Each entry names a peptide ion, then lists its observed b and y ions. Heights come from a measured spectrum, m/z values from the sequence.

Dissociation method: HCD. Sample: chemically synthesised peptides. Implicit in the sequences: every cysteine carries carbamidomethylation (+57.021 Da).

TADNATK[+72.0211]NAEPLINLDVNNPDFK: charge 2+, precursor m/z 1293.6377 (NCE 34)
506.261;100.0[y4] 1498.790;88.5[y13] 294.181;71.5[y2]
734.347;61.6[y6] 1175.569;44.7[y10] 473.199;42.2[b5]
948.442;36.0[y8] 833.415;33.5[y7] 147.113;32.5[y1]
620.304;28.6[y5] 288.119;21.2[b3] 1061.526;20.4[y9]
402.162;19.7[b4] 959.443;19.1[b9] 774.363;15.5[b7]
888.406;14.3[b8] 173.092;12.5[b2] 574.247;11.9[b6]
1288.653;10.0[y11] 409.208;10.0[y3]

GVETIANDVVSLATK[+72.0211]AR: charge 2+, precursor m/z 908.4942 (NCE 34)
1316.717;100.0[y12] 818.473;53.6[y7] 917.541;51.6[y8]
1245.680;51.1[y11] 1016.610;29.2[y9] 1131.637;27.7[y10]
157.097;20.7[b2] 618.357;18.8[y5] 387.187;18.8[b4]
1429.801;14.9[y13] 547.320;13.8[y4] 175.119;11.2[y1]
731.441;10.1[y6] 286.140;10.0[b3] 1530.849;6.3[y14]
446.272;6.0[y3] 246.156;5.1[y2] 500.271;3.9[b5]
800.378;1.6[b8] 1659.891;1.3[y15]

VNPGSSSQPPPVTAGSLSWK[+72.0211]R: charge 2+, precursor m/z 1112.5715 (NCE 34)
1467.795;100.0[y13] 1370.743;26.2[y12] 685.875;21.1[y12++]
734.401;19.5[y13++] 1273.690;12.5[y11] 1077.569;11.0[y9]
757.348;9.1[b8] 175.119;8.9[y1] 905.484;7.5[y7]
214.119;6.5[b2] 976.521;6.2[y8] 1595.854;4.2[y14]
1006.016;4.1[y19++] 375.235;3.4[y2] 648.346;2.4[y4]
561.314;2.3[y3] 311.171;1.7[b3]

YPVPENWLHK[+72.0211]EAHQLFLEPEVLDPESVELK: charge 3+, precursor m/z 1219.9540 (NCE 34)
801.435;100.0[y7] 261.123;70.1[b2] 1354.710;31.8[y12]
360.192;25.2[b3] 916.462;23.9[y8] 957.979;17.4[b15++]
1031.513;17.3[b16++] 147.113;16.6[y1] 901.436;16.1[b14++]
575.340;15.6[y5] 1536.748;13.3[b12] 260.197;12.6[y2]
886.409;11.1[b7] 389.239;10.6[y3] 488.308;9.5[y4]
1152.576;8.5[b18++] 1029.546;8.4[y9] 1128.615;7.4[y10]
837.407;7.1[b13++] 1088.055;6.4[b17++]

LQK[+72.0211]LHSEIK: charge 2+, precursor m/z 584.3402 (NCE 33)
926.531;100.0[y7] 726.414;43.9[y6] 613.330;42.4[y5]
442.266;39.1[b3] 147.113;34.7[y1] 260.197;33.3[y2]
242.150;30.8[b2] 476.271;26.5[y4] 908.484;25.3[b7]
463.769;14.3[y7++] 527.798;13.8[y8++] 1021.568;9.9[b8]
1054.589;9.8[y8] 692.409;8.7[b5] 454.745;6.0[b7++]
389.239;5.3[y3] 779.441;5.2[b6] 555.350;4.5[b4]
390.224;1.8[b6++] 363.711;1.4[y6++]

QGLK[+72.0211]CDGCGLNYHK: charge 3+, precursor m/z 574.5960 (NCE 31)
147.113;100.0[y1] 731.383;75.2[y6] 284.172;36.3[y2]
561.278;35.9[y4] 447.235;29.4[y3] 499.287;25.7[b4]
366.195;23.5[y6++] 299.171;20.3[b3] 474.721;13.2[y8++]
281.143;13.0[y4++] 186.087;12.4[b2] 337.685;11.1[y5++]
948.436;10.5[y8] 674.362;10.1[y5] 831.367;4.1[b7]
581.255;3.9[b10++] 612.250;2.5[y10++] 774.345;2.3[b6]
1048.419;1.3[b9]

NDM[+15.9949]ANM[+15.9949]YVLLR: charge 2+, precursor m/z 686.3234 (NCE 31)
175.119;100.0[y1] 401.287;47.5[y3] 377.113;42.6[b3]
500.355;37.6[y4] 288.203;36.9[y2] 924.497;28.4[y7]
663.419;25.7[y5] 995.534;20.9[y8] 230.077;20.1[b2]
810.454;12.6[y6] 1257.597;9.2[y10] 571.788;6.3[y9++]
1142.570;5.6[y9] 1197.528;3.3[b10] 448.150;2.2[b4]
629.302;1.2[y10++]

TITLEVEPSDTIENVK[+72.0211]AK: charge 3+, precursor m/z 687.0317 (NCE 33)
760.420;100.0[y6] 215.139;61.1[b2] 418.266;41.6[y3]
631.377;36.8[y5] 1273.663;27.0[y11] 873.504;26.6[y7]
637.335;19.8[y11++] 316.187;19.7[b3] 316.192;19.7[y5++]
218.150;17.7[y2] 517.334;15.0[y4] 974.552;15.0[y8]
558.313;12.9[b5] 1089.579;12.7[y9] 1176.611;12.3[y10]
147.113;9.6[y1] 786.424;7.8[b7] 657.382;7.7[b6]
1186.584;5.1[b11] 429.271;4.3[b4] 1402.706;4.0[y12]
751.391;1.9[y13++] 437.256;1.9[y7++] 1085.536;1.7[b10]
1501.774;1.2[y13] 545.293;0.9[y9++]

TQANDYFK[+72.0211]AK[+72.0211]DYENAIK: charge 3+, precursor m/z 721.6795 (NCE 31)
230.114;100.0[b2] 737.383;75.9[y6] 852.410;65.0[y7]
147.113;61.5[y1] 1123.563;61.0[y9] 562.285;41.2[y9++]
840.352;31.0[b7] 445.277;29.7[y4] 574.320;28.4[y5]
1052.526;25.7[y8] 260.197;17.2[y2] 693.284;14.8[b6]
526.767;14.1[y8++] 530.221;13.2[b5] 1323.679;12.0[y10]
520.738;10.2[b8++] 967.463;8.0[y15++] 331.234;2.4[y3]

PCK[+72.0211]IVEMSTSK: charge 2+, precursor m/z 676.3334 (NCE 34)
894.460;100.0[y8] 781.376;98.3[y7] 1094.576;77.2[y9]
147.113;62.3[y1] 682.308;56.8[y6] 234.145;46.2[y2]
553.265;46.1[y5] 422.225;37.4[y4] 335.193;29.0[y3]

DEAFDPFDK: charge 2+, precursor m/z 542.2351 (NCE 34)
506.261;100.0[y4] 245.077;63.8[b2] 839.393;29.4[y7]
262.140;21.8[y2] 768.356;21.3[y6] 621.288;14.2[y5]
316.114;11.4[b3] 409.208;9.0[y3] 147.113;8.5[y1]
578.209;1.1[b5]